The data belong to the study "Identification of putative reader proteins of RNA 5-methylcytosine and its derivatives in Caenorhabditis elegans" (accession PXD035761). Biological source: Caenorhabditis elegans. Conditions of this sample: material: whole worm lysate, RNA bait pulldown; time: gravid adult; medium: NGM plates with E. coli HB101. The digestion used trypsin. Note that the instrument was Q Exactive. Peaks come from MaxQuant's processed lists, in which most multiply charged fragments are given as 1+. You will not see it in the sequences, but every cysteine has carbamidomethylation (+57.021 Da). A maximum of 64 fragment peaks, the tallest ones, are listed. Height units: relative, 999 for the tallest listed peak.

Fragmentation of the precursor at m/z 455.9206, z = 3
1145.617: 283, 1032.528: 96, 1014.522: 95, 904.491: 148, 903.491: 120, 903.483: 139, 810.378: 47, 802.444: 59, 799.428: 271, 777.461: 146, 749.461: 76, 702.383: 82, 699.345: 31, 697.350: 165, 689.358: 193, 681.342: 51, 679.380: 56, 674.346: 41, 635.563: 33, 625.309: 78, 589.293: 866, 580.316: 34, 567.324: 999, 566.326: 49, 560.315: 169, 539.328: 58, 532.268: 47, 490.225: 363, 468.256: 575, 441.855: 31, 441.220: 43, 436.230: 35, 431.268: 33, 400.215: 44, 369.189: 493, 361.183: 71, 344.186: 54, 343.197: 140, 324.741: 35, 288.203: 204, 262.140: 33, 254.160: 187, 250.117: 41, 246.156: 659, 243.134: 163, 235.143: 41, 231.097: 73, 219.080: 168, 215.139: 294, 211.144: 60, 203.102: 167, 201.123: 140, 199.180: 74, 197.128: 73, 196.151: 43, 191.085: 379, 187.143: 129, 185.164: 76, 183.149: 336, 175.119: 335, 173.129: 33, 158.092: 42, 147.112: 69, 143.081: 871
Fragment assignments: 158.092: y1-NH3, 175.119: y1, 183.149: int. PI-CO, 197.128: int. VP, 211.144: int. PI, 246.156: y2, 254.160: b2, 361.183: y3, 369.189: b3, 400.215: y7(2+), 468.256: b4, 490.225: y4, 539.328: a5, 567.324: b5, 589.293: y5, 702.383: y6, 749.461: a7, 777.461: b7, 799.428: y7
Best candidate: RPN[+0.9840]VVPIVEDAR
ID confidence: firm
Modified residues: deamidation on N3
Elemental formula: C59H100N18O19
Precursor error: -0.9 ppm
Intensity explained: 52%
Backbone bonds with an ion: 10 of 11
Protein match: rRNA 2'-O-methyltransferase fibrillarin (fib-1, Q22053)
Position in protein: 238-249
Organism: Caenorhabditis elegans
Order not fixed by the main ion series: R1-P2